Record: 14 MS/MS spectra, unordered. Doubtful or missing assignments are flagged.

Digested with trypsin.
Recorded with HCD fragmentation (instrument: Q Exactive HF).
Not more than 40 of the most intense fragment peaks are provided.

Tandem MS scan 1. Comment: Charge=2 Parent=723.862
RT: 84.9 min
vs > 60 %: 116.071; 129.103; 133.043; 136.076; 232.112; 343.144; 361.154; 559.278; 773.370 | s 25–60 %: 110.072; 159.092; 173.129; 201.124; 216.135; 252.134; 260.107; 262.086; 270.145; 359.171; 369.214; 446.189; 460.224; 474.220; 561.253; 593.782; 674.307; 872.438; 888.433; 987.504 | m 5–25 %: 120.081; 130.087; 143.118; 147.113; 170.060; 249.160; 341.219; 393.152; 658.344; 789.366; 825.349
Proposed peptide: VTC[+57.0215]VVVDISKDDP (confidence 99%)
Monoisotopic mass: 1445.7072 Da; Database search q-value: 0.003; Neutral mass: 1445.709 Da; Cleavage: one end was not made by the enzyme
Peak annotations:
116.071  y1
133.043  imm C(cam)
173.129  a2
201.124  b2
343.144  b3-H2O
361.154  b3
446.189  SKDD internal
460.224  b4
474.220  y4
561.253  y5
789.366  y7
888.433  y8
987.504  y9

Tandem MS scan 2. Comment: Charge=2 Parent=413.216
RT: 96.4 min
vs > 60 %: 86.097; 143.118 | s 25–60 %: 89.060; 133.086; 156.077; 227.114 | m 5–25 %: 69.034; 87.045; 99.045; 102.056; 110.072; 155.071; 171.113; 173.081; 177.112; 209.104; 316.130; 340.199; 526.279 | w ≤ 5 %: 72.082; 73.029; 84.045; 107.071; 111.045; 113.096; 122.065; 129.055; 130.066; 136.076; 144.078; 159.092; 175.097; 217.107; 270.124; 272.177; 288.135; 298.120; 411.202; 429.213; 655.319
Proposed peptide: GLEWLAH (confidence 98%)
Monoisotopic mass: 824.4181 Da; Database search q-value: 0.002; Neutral mass: 824.417 Da; Cleavage: one end was not made by the enzyme
Peak annotations:
84.045  imm E-H2O
86.097  imm L/I
102.056  imm E
110.072  imm H
143.118  a2
156.077  y1
159.092  imm W
171.113  b2
209.104  y2-H2O
227.114  y2
288.135  EW-CO internal
298.120  EW-H2O internal
316.130  EW internal
340.199  y3
411.202  LEW-H2O internal
429.213  LEW internal
526.279  y4
655.319  y5

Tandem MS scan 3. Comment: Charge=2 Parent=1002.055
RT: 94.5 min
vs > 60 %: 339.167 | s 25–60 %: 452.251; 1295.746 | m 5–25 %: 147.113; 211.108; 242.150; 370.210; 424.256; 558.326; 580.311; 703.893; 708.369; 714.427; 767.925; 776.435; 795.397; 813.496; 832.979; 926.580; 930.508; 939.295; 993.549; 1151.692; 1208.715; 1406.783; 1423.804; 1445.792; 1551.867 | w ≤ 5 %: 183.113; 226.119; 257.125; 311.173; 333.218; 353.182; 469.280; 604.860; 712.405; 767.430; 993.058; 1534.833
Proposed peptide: QVQLQQPGAELVRPGS[-18.0106]SVK (confidence 25%); or QVQLQQPGAELVRPGSS[-18.0106]VK (confidence 5%); or another sequence or form (confidence 70%)
Neutral mass: 2002.095 Da
Peak annotations (best match):
147.113  y1
211.108  b2-NH3
226.119  QP internal
242.150  QL internal
257.125  QQ internal
333.218  y3
339.167  b3-NH3
370.210  QLQ internal
452.251  b4-NH3
469.280  b4
580.311  b5-NH3
703.893  y14^2
708.369  b6-NH3
712.405  y7
767.925  y15^2
993.058  precursor-H2O^2
993.549  precursor-NH3^2
1406.783  y14
1534.833  y15

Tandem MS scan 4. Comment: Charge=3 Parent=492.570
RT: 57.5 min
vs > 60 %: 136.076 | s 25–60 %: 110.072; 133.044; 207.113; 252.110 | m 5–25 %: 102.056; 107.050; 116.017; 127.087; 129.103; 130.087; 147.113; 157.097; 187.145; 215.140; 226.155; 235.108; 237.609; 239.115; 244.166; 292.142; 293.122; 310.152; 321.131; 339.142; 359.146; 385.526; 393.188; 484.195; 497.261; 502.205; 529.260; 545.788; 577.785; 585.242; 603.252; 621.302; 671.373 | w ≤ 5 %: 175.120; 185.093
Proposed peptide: AYSPGGAHGM[+15.9949]LSSPK (confidence 70%); or AYSP[+15.9949]GGAHGMLSSPK (confidence 10%); or another sequence or form (confidence 20%)
Neutral mass: 1474.688 Da
Peak annotations (best match):
110.072  imm H
129.103  y1-H2O
130.087  y1-NH3
136.076  imm Y
147.113  y1
157.097  y3-H2O^2
185.093  SP internal
207.113  a2
226.155  y2-H2O
235.108  b2
244.166  y2
385.526  y12^3
497.261  y11-CH4SO^2
529.260  y11^2
545.788  y12-CH4SO^2
577.785  y12^2
621.302  y13^2
671.373  y7-CH4SO

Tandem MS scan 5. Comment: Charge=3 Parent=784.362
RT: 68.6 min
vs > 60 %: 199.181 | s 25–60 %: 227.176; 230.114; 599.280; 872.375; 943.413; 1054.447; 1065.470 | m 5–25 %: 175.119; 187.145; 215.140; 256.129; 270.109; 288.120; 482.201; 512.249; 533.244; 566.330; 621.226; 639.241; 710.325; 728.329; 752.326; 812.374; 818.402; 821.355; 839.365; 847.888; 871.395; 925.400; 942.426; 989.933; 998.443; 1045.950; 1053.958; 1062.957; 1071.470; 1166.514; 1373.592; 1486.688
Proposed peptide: LLEGEDAHLSSQQASGQ[+0.9840]SYSSR (confidence 98%)
Monoisotopic mass: 2350.0673 Da; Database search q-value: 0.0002; Neutral mass: 2350.064 Da
Peak annotations:
175.119  y1
199.181  a2
227.176  b2
512.249  y4
599.280  y5
710.325  b7-H2O
728.329  y6
812.374  b16^2
839.365  y16-NH3^2
847.888  y16^2
872.375  y8
925.400  y9-H2O
943.413  y9
989.933  y19-NH3^2
998.443  y19^2
1053.958  y20-H2O^2
1054.447  y10-NH3
1062.957  y20^2
1071.470  y10
1373.592  y13
1486.688  y14

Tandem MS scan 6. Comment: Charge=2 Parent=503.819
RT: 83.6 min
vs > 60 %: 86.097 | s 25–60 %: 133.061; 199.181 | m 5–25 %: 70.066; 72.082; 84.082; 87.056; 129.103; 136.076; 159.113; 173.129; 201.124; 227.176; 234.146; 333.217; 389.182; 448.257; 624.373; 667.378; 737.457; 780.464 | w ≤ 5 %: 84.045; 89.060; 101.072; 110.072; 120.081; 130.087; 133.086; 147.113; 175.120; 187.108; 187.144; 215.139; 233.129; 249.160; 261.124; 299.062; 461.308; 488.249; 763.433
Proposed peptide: LLIYK[+43.0058]VSK (confidence 80%); or another sequence or form (confidence 20%)
Neutral mass: 1005.623 Da
Peak annotations:
72.082  imm V
84.082  imm K-NH3
86.097  imm L/I
129.103  y1-H2O
130.087  y1-NH3
136.076  imm Y
147.113  y1
159.113  VS-CO internal
187.108  VS internal
199.181  a2
227.176  b2
234.146  y2
333.217  y3
448.257  IYK[+43.0058] internal
667.378  y5
763.433  y6-NH3
780.464  y6

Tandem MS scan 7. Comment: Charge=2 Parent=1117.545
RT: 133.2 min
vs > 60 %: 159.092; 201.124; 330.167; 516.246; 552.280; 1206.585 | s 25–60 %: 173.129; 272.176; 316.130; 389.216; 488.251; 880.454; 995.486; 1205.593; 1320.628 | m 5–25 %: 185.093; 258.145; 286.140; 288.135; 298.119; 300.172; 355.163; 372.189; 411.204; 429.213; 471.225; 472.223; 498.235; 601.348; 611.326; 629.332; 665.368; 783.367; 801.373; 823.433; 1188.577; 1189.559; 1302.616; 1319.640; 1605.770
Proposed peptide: SLEWIGDINPNN[+0.9840]GGTIYNQK (confidence 95%)
Monoisotopic mass: 2233.0651 Da; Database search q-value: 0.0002; Neutral mass: 2233.075 Da
Peak annotations:
159.092  imm W
173.129  a2
201.124  b2
258.145  y2-NH3
272.176  WI-CO internal
286.140  IGD internal
288.135  EW-CO internal
298.119  EW-H2O internal
300.172  WI internal
316.130  EW internal
330.167  b3
372.189  y3-NH3
389.216  y3
411.204  LEW-H2O internal
429.213  LEW internal
472.223  WIGD internal
488.251  a4
498.235  b4-H2O
516.246  b4
552.280  y4
611.326  b5-H2O
629.332  b5
665.368  y5
783.367  b7-H2O
801.373  b7
823.433  y7
880.454  y8
995.486  y9
1188.577  y11-H2O
1189.559  y11-NH3
1206.585  y11
1302.616  y12-H2O
1320.628  y12
1605.770  y15

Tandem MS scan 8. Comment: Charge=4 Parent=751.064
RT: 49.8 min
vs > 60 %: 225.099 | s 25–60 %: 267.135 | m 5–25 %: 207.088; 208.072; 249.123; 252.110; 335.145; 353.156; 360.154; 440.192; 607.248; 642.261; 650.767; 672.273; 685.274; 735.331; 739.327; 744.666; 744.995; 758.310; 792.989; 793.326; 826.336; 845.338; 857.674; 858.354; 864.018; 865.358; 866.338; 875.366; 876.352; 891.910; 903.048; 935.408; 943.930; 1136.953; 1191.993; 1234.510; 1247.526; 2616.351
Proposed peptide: SHQSSYGQHGSGSSQSSGYGQHGSSSGQTF (confidence 90%)
Monoisotopic mass: 3000.2255 Da; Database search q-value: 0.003; Neutral mass: 3000.227 Da; Cleavage: one end was not made by the enzyme
Peak annotations:
207.088  b2-H2O
225.099  b2
249.123  y2-H2O
267.135  y2
335.145  b3-H2O
353.156  b3
360.154  GSSQ internal
440.192  b4
607.248  b12^2
642.261  b13-NH3^2
650.767  b13^2
672.273  b6-H2O
685.274  b14-H2O^2
758.310  b15^2
793.326  b16-NH3^2
845.338  b17^2
858.354  b8-NH3
865.358  b18-NH3^2
875.366  b8

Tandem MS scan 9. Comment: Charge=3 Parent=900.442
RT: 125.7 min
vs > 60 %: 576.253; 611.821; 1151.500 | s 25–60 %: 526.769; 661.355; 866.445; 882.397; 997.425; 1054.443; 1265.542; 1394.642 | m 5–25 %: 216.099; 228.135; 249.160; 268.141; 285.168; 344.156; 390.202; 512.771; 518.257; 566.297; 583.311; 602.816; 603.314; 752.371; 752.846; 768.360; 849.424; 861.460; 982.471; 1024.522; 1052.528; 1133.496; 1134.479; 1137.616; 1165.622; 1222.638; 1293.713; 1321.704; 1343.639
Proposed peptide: QRPGQGLEWIGVINPGS[+27.9949]GGTNYNEK (confidence 90%)
Monoisotopic mass: 2698.3099 Da; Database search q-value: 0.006; Neutral mass: 2698.304 Da
Peak annotations:
216.099  TN internal
228.135  IN internal
268.141  b2-NH3
285.168  b2
390.202  y3
518.257  b9-NH3^2
526.769  b9^2
576.253  y11^2
583.311  b10^2
602.816  b11-H2O^2
603.314  b11-NH3^2
611.821  b11^2
661.355  b12^2
768.360  y6
849.424  b8-NH3
866.445  b8
882.397  y8
997.425  y9
1052.528  b9
1054.443  y10
1133.496  y11-H2O
1134.479  y11-NH3
1137.616  a10
1151.500  y11
1165.622  b10
1222.638  b11
1265.542  y12
1293.713  a12
1321.704  b12

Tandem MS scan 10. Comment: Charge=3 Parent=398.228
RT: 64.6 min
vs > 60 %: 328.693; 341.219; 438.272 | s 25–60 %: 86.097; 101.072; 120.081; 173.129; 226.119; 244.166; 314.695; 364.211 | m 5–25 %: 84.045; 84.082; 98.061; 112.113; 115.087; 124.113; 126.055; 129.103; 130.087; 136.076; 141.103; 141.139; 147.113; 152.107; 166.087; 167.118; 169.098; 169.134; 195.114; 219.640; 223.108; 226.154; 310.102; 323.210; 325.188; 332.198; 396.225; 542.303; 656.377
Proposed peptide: APQVYT[-18.0106]IPPPK (confidence 85%); or another sequence or form (confidence 15%)
Monoisotopic mass: 1191.6652 Da; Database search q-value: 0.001; Neutral mass: 1191.662 Da
Peak annotations:
84.045  imm Q-NH3
84.082  imm K-NH3
86.097  imm L/I
101.072  imm Q
129.103  y1-H2O
130.087  y1-NH3
136.076  imm Y
141.103  a2
147.113  y1
169.098  b2
219.640  y4^2
226.154  y2-H2O
244.166  y2
323.210  y3-H2O
325.188  PQV internal
341.219  y3
396.225  b4
438.272  y4

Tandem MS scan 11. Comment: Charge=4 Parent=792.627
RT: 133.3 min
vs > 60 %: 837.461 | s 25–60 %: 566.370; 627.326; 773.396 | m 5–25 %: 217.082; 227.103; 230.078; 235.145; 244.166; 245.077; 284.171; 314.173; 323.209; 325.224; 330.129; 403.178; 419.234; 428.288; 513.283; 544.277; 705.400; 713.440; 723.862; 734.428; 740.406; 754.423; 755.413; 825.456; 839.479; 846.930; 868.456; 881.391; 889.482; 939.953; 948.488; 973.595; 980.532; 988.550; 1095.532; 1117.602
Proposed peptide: DQNNC[+57.0215]PVKPC[+57.0215]YLNILEDEQPLNSAAHK (confidence 60%); or another sequence or form (confidence 40%)
Neutral mass: 3166.479 Da
Peak annotations:
284.171  y2
325.224  PVK internal
419.234  y8^2
513.283  y5
627.326  y6
740.406  y7
837.461  y8
948.488  y9-NH3

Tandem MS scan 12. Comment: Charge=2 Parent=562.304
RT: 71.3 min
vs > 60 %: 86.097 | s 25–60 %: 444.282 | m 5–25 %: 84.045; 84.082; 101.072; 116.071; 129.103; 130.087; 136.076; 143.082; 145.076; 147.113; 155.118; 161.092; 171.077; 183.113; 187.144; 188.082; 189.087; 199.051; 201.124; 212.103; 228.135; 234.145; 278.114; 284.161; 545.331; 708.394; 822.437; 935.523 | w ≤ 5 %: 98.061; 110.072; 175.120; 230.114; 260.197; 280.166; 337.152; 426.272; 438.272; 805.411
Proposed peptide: STINYTPSLK (confidence 99%)
Monoisotopic mass: 1122.5921 Da; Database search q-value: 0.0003; Neutral mass: 1122.593 Da; Cleavage: one end was not made by the enzyme
Peak annotations:
84.082  imm K-NH3
86.097  imm L/I
129.103  y1-H2O
130.087  y1-NH3
136.076  imm Y
147.113  y1
161.092  a2
171.077  b2-H2O
183.113  SL-H2O internal
189.087  b2
201.124  SL internal
228.135  IN internal
260.197  y2
278.114  NY internal
284.161  b3-H2O
426.272  y4-H2O
444.282  y4
545.331  y5
708.394  y6
805.411  y7-NH3
822.437  y7
935.523  y8

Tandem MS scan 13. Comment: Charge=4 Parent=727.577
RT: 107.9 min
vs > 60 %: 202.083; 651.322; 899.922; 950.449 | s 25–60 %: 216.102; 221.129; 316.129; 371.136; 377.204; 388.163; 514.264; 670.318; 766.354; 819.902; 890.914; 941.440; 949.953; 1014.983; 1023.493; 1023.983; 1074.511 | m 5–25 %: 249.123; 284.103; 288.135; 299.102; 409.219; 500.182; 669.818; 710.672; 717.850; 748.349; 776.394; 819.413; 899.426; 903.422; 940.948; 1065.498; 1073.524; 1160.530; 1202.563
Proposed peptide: SNWEAGNTFTC[+57.0215]SVLHEGLHN[+0.9840]HHTEK picked at isotope +1 (confidence 55%); or SNWEAGN[+0.9840]TFTC[+57.0215]SVLHEGLHN[+0.9840]HHTEK (confidence 35%); or another sequence or form (confidence 10%)
Neutral mass: 2906.279 Da (M+1 peak)
Peak annotations (best match):
202.083  b2
249.123  y4-NH3^2
288.135  WE-CO internal
316.129  WE internal
371.136  b3-NH3
377.204  y3
388.163  b3
500.182  b4-NH3
514.264  y4
651.322  y5
670.318  y11^2
717.850  y12-H2O^2
748.349  y6-H2O
766.354  y6
776.394  y13^2
819.902  y14^2
890.914  y15-H2O^2
899.922  y15^2
903.422  y7
941.440  y16-H2O^2
950.449  y16^2
1014.983  y17-H2O^2
1023.983  y17^2
1065.498  y18-H2O^2
1073.524  y9
1074.511  y18^2
1202.563  y10

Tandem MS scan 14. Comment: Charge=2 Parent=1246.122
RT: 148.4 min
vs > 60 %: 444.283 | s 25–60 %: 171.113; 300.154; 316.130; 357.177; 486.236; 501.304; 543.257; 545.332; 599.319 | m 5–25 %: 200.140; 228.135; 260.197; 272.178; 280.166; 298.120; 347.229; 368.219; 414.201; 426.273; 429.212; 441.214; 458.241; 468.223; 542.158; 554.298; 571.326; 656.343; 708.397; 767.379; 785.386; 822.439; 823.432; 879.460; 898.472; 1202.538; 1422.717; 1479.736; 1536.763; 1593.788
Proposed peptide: GLEWIGEINPD[+57.0215]SSTINYTPSLK (confidence 65%); or another sequence or form (confidence 35%)
Neutral mass: 2490.229 Da
Peak annotations:
171.113  b2
200.140  IN-CO internal
228.135  IN internal
260.197  y2
298.120  EW-H2O internal
300.154  b3
316.130  EW internal
347.229  y3
357.177  EIN internal
414.201  GEIN internal
426.273  y4-H2O
429.212  LEW internal
444.283  y4
458.241  a4
468.223  b4-H2O
486.236  b4
545.332  y5
571.326  a5
599.319  b5
656.343  b6
708.397  y6
767.379  b7-H2O
785.386  b7
822.439  y7
898.472  b8
1479.736  y13
1593.788  y14